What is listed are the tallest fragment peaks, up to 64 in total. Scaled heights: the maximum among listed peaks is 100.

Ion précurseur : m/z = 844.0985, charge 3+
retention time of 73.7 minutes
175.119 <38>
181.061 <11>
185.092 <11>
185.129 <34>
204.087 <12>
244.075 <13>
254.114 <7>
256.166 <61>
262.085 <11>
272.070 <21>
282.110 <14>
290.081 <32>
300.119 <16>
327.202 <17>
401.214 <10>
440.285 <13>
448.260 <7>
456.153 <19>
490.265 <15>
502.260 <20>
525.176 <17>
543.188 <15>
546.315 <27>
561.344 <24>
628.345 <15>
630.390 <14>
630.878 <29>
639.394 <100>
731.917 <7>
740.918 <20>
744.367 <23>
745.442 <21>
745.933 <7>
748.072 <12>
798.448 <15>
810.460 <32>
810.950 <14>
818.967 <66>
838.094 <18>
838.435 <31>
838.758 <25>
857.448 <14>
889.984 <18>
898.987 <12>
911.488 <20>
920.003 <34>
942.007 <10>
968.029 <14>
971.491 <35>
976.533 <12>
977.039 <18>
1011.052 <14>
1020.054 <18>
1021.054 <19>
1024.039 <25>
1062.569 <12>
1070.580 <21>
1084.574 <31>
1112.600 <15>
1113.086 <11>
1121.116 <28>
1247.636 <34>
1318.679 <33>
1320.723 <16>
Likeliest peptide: EC(cam)TTSLSDFPDIRLPGALRPER
Chance of being right: 0.99
Competing matches: nothing close
Mods: carbamidomethylation on C2 | Formula: C108H176N32O36S | Calculated mass: 2529.2646 Da | From protein: Aminopeptidase (DPMN_193970, A0A9D3Y1E4) | Neutral mass: 2529.274 Da | Stretches of unproven order: E1-C2, S7-D8, P10-D11, I12-L14, G16-R19, P20-E21
Interpreted peaks: y1 = 175.12; y3 = 401.21; y7 = 798.45; y8^2 = 448.26; y11^2 = 639.39; y13^2 = 745.44; y14^2 = 818.97; y16^2 = 920.00; y17^2 = 976.53; y18^2 = 1020.05; y19^2 = 1070.58; y20^2 = 1121.12; b2 = 290.08; y11-H2O^2 = 630.39; y11-NH3^2 = 630.88; y14-NH3^2 = 810.46; y16-NH3^2 = 911.49; y17-NH3^2 = 968.03; y18-H2O^2 = 1011.05; y20-NH3^2 = 1112.60; b2-H2O = 272.07; a2 = 262.09; parent-H2O^3 = 838.09; int AL = 185.13; parent-H2O^3 isotope = 838.44; y17^2 isotope = 977.04

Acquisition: The sample material stems from Dreissena polymorpha. Enzymatic digestion was performed using trypsin. Which instrument? Q Exactive HF.